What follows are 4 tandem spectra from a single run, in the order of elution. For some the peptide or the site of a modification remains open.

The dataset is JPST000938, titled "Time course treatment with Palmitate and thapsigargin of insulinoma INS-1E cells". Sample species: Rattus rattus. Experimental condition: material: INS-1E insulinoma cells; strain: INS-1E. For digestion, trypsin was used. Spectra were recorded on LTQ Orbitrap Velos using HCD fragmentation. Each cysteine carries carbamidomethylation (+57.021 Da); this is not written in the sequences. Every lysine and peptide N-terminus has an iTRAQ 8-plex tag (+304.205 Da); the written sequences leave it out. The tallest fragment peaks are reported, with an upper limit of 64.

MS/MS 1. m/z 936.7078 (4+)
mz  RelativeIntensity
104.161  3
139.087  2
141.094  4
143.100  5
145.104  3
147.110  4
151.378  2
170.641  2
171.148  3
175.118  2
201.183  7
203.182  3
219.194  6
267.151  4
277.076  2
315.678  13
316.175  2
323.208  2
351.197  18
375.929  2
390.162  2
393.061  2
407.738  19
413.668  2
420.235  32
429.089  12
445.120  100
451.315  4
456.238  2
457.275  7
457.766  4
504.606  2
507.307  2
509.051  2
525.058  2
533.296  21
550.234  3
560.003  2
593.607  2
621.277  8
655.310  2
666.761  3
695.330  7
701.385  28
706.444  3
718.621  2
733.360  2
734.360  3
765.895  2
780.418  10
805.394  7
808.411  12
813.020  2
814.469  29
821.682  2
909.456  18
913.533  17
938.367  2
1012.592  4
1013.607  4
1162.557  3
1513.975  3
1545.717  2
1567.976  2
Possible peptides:
- NNPAIVVVGNN[+0.9840]GQINYDHQNDGATQALASCQR (confidence 50%)
- NNPAIVVVGN[+0.9840]NGQINYDHQNDGATQALASCQR (confidence 10%)
- NNPAIVVVGNNGQIN[+0.9840]YDHQNDGATQALASCQR (confidence 10%)
- NNPAIVVVGNNGQINYDHQN[+0.9840]DGATQALASCQR (confidence 10%)
- something else (confidence 20%)
Peak labels for the first candidate:
mz,ion
175.118,y1
533.296,b2
550.234,y4
621.277,y5
701.385,b4
734.360,y6
805.394,y7
814.469,b5
913.533,b6
1162.557,y11

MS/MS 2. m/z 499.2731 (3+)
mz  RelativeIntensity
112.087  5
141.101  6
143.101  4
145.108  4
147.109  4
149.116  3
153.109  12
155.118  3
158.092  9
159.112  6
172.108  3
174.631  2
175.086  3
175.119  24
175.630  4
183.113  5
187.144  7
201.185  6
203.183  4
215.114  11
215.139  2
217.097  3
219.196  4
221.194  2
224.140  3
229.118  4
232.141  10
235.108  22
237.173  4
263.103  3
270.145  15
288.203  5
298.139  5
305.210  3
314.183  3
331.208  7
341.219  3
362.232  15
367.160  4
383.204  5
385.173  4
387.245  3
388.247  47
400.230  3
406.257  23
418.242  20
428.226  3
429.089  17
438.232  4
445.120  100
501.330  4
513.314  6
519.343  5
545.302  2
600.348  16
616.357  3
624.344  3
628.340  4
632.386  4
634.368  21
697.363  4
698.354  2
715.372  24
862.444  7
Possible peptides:
- TIDFDSLS[-18.0106]VGR (confidence 70%)
- TIDFDS[-18.0106]LSVGR (confidence 15%)
- something else (confidence 15%)
The doubt is over which residue is modified.
Peak labels for the first candidate:
mz,ion
112.087,R-NH3 immonium
158.092,y1-NH3
175.119,y1
215.114,y2-NH3
232.141,y2
270.145,int SLS[-18.0106]
305.210,cleaved tag
314.183,y3-NH3
331.208,y3
383.204,y4-NH3
385.173,int DSLS[-18.0106]
400.230,y4
406.257,b1
501.330,b2-H2O
513.314,y5
519.343,b2
600.348,y6
616.357,b3-H2O
634.368,b3
697.363,y7-H2O
698.354,y7-NH3
715.372,y7
862.444,y8

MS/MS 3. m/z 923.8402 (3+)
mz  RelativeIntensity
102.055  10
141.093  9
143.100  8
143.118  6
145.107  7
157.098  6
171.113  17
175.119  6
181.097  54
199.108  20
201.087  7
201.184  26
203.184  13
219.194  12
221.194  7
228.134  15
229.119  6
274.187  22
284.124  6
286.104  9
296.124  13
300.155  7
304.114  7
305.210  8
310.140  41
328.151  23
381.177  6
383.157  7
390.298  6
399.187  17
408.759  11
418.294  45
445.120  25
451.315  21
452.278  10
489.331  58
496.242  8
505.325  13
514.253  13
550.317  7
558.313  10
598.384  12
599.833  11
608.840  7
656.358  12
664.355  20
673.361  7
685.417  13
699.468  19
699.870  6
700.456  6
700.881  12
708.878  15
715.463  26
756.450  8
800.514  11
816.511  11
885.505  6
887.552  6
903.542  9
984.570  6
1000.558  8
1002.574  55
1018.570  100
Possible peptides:
- LAP[+15.9949]ITSDPTEAAAVGAVEASFK (confidence 70%)
- something else (confidence 30%)
Peak labels:
mz,ion
102.055,E immonium
228.134,int AVG
286.104,int TSD-H2O
300.155,int AVE
304.114,int TSD
305.210,cleaved tag
310.140,int PTE-H2O
328.151,int PTE
390.298,a1
399.187,int PTEA
418.294,b1
451.315,y1
489.331,b2
598.384,y2
685.417,y3
715.463,b4
756.450,y4
816.511,b5
885.505,y5
903.542,b6
984.570,y6
1000.558,b7-H2O
1018.570,b7

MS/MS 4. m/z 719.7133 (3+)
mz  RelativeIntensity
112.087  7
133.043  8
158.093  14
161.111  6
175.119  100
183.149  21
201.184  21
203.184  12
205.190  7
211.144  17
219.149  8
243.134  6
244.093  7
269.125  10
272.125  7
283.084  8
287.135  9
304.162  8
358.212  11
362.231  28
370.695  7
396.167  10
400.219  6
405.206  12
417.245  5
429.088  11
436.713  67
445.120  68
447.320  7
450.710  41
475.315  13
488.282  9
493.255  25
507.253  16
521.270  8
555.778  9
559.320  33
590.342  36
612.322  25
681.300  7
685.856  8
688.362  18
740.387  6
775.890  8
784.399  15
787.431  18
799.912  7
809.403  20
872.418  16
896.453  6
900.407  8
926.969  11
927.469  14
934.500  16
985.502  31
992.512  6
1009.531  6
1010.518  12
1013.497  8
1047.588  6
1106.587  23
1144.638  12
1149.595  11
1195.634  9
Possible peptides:
- GIDQCIPLFVEAALER plus a sodium ion in place of a proton (+21.982 Da), site not determined (confidence 90%)
Peak labels:
mz,ion
112.087,R-NH3 immonium
133.043,C(cam) immonium
158.093,y1-NH3
175.119,y1
272.125,int EAA
287.135,y2-NH3
304.162,y2
358.212,int PLF
362.231,b1
400.219,y3-NH3
417.245,y3
447.320,a2
475.315,b2
488.282,y4
559.320,y5
612.322,b3
688.362,y6
740.387,b4
787.431,y7
872.418,a5
900.407,b5
934.500,y8
985.502,a6
1013.497,b6
1047.588,y9
1144.638,y10